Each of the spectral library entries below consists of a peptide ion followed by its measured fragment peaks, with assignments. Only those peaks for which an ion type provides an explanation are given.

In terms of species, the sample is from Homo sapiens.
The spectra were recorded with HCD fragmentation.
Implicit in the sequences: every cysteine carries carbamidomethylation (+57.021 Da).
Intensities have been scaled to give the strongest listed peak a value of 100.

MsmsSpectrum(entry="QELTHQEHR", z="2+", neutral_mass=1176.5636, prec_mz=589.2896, ms2=[
    (175.119, 100, "y1"),
    (706.337, 78, "y5"),
    (807.385, 74, "y6"),
    (569.279, 69, "y4"),
    (312.178, 68, "y2"),
    (580.778, 54, "prec-NH3^2"),
    (580.283, 54, "prec-H2O^2"),
    (920.470, 49, "y7"),
    (258.108, 38, "b2"),
    (353.672, 34, "y5^2"),
    (240.098, 33, "b2-H2O"),
    (441.220, 32, "y3"),
    (230.114, 30, "a2"),
    (110.071, 24, "imm. H"),
    (404.197, 16, "y6^2"),
    (241.082, 15, "b2-NH3"),
    (353.182, 15, "b3-H2O"),
    (720.333, 14, "b6-NH3"),
    (239.114, 13, "internal TH"),
    (371.193, 13, "b3"),
    (552.254, 13, "y4-NH3"),
    (354.168, 12, "b3-NH3"),
    (849.373, 12, "b7-NH3"),
    (211.119, 11, "internal TH-CO"),
    (592.273, 11, "b5-NH3"),
    (1049.510, 9, "y8"),
    (215.139, 9, "internal LT"),
    (423.209, 8, "y3-H2O"),
    (460.737, 8, "y7^2"),
    (266.125, 7, "internal HQ"),
    (789.374, 6, "y6-H2O"),
    (848.397, 6, "b7-H2O"),
    (902.456, 5, "y7-H2O"),
    (295.152, 5, "y2-NH3")
])
Assignment confidence: high

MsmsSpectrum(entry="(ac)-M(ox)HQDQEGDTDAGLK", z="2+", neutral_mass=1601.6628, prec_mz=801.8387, ms2=[
    (707.315, 100, "y13^2"),
    (769.840, 96, "prec-CH4SO^2"),
    (388.255, 63, "y4"),
    (110.072, 51, "imm. H"),
    (1148.504, 43, "y11"),
    (327.113, 34, "b2"),
    (776.383, 34, "y8"),
    (147.113, 31, "y1"),
    (604.327, 29, "y6"),
    (317.218, 21, "y3"),
    (129.102, 21, "y1-H2O"),
    (391.172, 20, "b3-CH4SO"),
    (1276.559, 20, "y12"),
    (1016.447, 19, "y10-NH3"),
    (1259.530, 19, "y12-NH3"),
    (266.125, 18, "internal HQ"),
    (506.198, 17, "b4-CH4SO"),
    (455.171, 17, "b3"),
    (263.114, 16, "b2-CH4SO"),
    (570.200, 14, "b4"),
    (130.086, 13, "y1-NH3"),
    (792.839, 13, "prec-H2O^2"),
    (827.288, 12, "b6"),
    (634.259, 8, "b5-CH4SO"),
    (1033.483, 7, "y10"),
    (999.346, 7, "b8"),
    (763.298, 7, "b6-CH4SO"),
    (1151.419, 7, "b10-CH4SO"),
    (935.347, 6, "b8-CH4SO"),
    (260.197, 6, "y2"),
    (905.417, 6, "y9"),
    (887.402, 5, "y9-H2O"),
    (190.053, 4, "b1"),
    (503.282, 4, "y5"),
    (719.350, 4, "y7"),
    (244.094, 4, "internal QD")
])
Assignment confidence: high

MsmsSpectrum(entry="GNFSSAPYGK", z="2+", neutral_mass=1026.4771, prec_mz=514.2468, ms2=[
    (120.081, 100, "imm. F"),
    (464.252, 93, "y4"),
    (172.072, 67, "b2"),
    (129.103, 52, "y1-H2O"),
    (709.357, 49, "y7"),
    (622.321, 47, "y6"),
    (204.135, 37, "y2"),
    (187.108, 34, "y2-NH3"),
    (155.045, 33, "b2-NH3"),
    (233.129, 23, "internal PY-CO"),
    (147.113, 18, "y1"),
    (367.198, 18, "y3"),
    (535.289, 17, "y5"),
    (856.424, 16, "y8"),
    (217.098, 14, "internal FS-H2O"),
    (207.114, 9, "internal FS-CO"),
    (302.114, 8, "b3-NH3"),
    (318.146, 7, "internal PYG"),
    (261.124, 7, "internal PY"),
    (169.098, 7, "internal AP"),
    (235.108, 7, "internal FS"),
    (130.087, 7, "y1-NH3"),
    (136.076, 6, "imm. Y"),
    (186.124, 6, "y2-H2O"),
    (446.241, 6, "y4-H2O")
])
Assignment confidence: high

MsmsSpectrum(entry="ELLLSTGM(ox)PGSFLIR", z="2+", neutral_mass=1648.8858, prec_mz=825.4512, ms2=[
    (789.462, 100, "y7"),
    (243.134, 70, "b2"),
    (1181.594, 61, "y11"),
    (356.218, 47, "b3"),
    (1117.606, 38, "y11-CH4SO"),
    (215.139, 34, "a2"),
    (1095.569, 25, "y10 M+1"),
    (993.518, 24, "y9"),
    (1094.558, 23, "y10"),
    (1294.679, 21, "y12"),
    (338.208, 21, "b3-H2O"),
    (929.522, 21, "y9-CH4SO"),
    (175.119, 12, "y1"),
    (1030.573, 8, "y10-CH4SO"),
    (225.123, 6, "b2-H2O"),
    (227.176, 5, "internal LL"),
    (199.182, 5, "internal LL-CO"),
    (120.081, 4, "imm. F")
])
Assignment confidence: high

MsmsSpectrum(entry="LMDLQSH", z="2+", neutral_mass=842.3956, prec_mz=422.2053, ms2=[
    (599.281, 100, "y5"),
    (217.138, 89, "a2"),
    (243.110, 60, "y2"),
    (156.078, 49, "y1"),
    (730.321, 47, "y6"),
    (484.254, 21, "y4"),
    (110.072, 18, "imm. H"),
    (225.099, 16, "y2-H2O"),
    (354.143, 14, "y3-NH3"),
    (245.132, 13, "b2"),
    (371.171, 13, "y3"),
    (201.124, 12, "internal DL-CO"),
    (353.159, 9, "y3-H2O"),
    (357.178, 9, "internal DLQ"),
    (360.160, 8, "b3"),
    (581.272, 7, "y5-H2O"),
    (247.075, 7, "internal MD"),
    (444.209, 6, "internal DLQS"),
    (229.119, 4, "internal DL"),
    (488.220, 3, "internal MDLQ"),
    (216.100, 3, "internal QS"),
    (242.151, 2, "internal LQ")
])
Assignment confidence: high

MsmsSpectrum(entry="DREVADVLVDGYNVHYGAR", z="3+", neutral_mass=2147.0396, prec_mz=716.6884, ms2=[
    (785.380, 100, "b7"),
    (898.464, 94, "b8"),
    (1151.524, 78, "y10"),
    (686.311, 76, "b6"),
    (136.076, 61, "imm. Y"),
    (603.301, 60, "y5"),
    (816.410, 40, "y7"),
    (466.242, 40, "y4"),
    (1036.497, 38, "y9"),
    (110.072, 37, "imm. H"),
    (175.119, 28, "y1"),
    (1250.593, 28, "y11"),
    (303.178, 27, "y3"),
    (518.752, 26, "y9^2"),
    (302.154, 25, "y5^2"),
    (1112.560, 23, "b10"),
    (702.369, 21, "y6"),
    (143.118, 21, "internal VA-CO"),
    (1169.577, 21, "b11"),
    (711.013, 18, "prec-NH3^3"),
    (449.736, 16, "b8^2"),
    (171.113, 15, "internal VA"),
    (870.471, 15, "a8"),
    (997.537, 15, "b9"),
    (979.478, 14, "y8"),
    (576.264, 14, "y10^2"),
    (393.193, 13, "b7^2"),
    (185.165, 12, "internal VL-CO"),
    (213.160, 11, "internal VL"),
    (710.681, 11, "prec-H2O^3"),
    (490.239, 9, "y8^2")
])
Assignment confidence: high